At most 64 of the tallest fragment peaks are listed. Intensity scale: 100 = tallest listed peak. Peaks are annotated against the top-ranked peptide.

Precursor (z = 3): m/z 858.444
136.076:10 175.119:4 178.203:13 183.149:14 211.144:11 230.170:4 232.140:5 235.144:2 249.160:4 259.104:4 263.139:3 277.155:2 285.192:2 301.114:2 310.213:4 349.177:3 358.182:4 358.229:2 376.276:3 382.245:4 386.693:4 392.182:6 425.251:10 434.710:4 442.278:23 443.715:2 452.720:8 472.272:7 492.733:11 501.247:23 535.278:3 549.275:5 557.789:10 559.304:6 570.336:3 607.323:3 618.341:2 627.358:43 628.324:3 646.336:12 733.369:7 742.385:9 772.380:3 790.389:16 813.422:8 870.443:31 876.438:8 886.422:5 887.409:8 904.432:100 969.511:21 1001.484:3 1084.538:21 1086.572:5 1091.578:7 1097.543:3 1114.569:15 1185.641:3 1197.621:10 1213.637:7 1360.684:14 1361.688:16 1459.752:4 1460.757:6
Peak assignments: y1 175.12 | y2 232.14 | y4 442.28 | y5 570.34 | y6 627.36 | y7 742.39 | y8 813.42 | y9 870.44 | y10 969.51 | y11 1084.54 | y12 1197.62 | y13 1360.68 | y14 1459.75 | b2 358.23 | b3 472.27 | b4 559.30 | b5 646.34 | b6 733.37 | b7 790.39 | b8 904.43 | b9 1001.48 | b10 1114.57 | b11 1213.64 | y4-17 425.25 | y5-17^2 277.16 | b5-18 628.32 | b7-18 772.38 | b8-18 886.42 | b8-17 887.41 | b10-17 1097.54 | a5 618.34 | a8 876.44 | a10 1086.57 | a11 1185.64 | int PL-28 183.15 | int PL 211.14 | int VY-28 235.14 | int SGN 259.10 | int VY 263.14 | int DGQ 301.11 | int PLV 310.21 | int YLD 392.18 | imm(Y) 136.08 | intact tag 230.17 | y13 13C 1361.69 | y14 13C 1460.76
What it could be:
* [+229.1629]-GANSSSGNPLVYLDVGADGQPLGR (99%)
Calculated monoisotopic mass: 2572.3084 Da
Explained intensity: 82%
Bonds covered: 21 of 23
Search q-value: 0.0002
Neutral mass: 2572.310 Da
Residues whose order the peaks leave open: G1-A2, P21-L22

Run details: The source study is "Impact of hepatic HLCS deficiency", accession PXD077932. The sample is from Mus musculus. Experimental condition: run type: fraction series; material: liver; genotype: Hlcs floxed; time: 24 h fasted; tmt mix: eGFP-injected control and iCre-injected Hlcs liver knockout; fraction: 13. The protein sample was treated with trypsin for digestion. Mass spectrometer Orbitrap Fusion Lumos, fragmentation HCD.